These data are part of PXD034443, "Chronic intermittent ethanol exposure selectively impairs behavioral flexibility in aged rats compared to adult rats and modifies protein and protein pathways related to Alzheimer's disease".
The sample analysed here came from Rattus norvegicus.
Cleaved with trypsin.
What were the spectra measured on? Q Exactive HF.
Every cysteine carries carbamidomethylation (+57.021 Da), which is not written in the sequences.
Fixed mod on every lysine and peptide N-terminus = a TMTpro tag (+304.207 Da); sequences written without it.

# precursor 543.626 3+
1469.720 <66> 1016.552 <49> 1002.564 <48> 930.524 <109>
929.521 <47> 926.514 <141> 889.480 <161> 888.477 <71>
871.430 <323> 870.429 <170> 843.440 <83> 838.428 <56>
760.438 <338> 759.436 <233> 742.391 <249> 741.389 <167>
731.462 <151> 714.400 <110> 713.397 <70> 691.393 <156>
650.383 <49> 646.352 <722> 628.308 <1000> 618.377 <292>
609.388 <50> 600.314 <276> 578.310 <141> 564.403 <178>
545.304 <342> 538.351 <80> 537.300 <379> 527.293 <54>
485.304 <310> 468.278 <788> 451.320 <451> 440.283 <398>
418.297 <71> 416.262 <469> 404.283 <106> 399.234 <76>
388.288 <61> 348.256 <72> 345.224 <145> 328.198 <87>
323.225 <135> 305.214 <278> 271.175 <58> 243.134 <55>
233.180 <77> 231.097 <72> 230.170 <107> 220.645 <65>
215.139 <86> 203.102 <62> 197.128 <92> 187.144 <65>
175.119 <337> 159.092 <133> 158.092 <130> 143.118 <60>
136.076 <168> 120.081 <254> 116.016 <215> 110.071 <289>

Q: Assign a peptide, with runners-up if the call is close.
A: YCLELTEAGLR - 99%

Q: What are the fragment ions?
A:
  136.08 imm Y
  158.09 y1-17
  175.12 y1
  187.14 int. LT-28
  197.13 int. LT-18
  203.10 int. TE-28
  215.14 int. LT
  231.10 int. TE
  243.13 int. LE
  271.18 y2-17
  305.21 whole tag
  328.20 y3-17
  345.22 y3
  399.23 y4-17
  416.26 y4
  440.28 a1
  468.28 b1
  527.29 y5-18
  545.30 y5
  600.31 a2
  628.31 b2
  646.35 y6
  713.40 a3
  741.39 b3
  759.44 y7
  870.43 b4
  888.48 y8

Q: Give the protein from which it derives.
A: GSK3B-interacting protein (Gskip, Q5PPI3), residues 76 to 86.

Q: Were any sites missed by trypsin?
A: None were missed.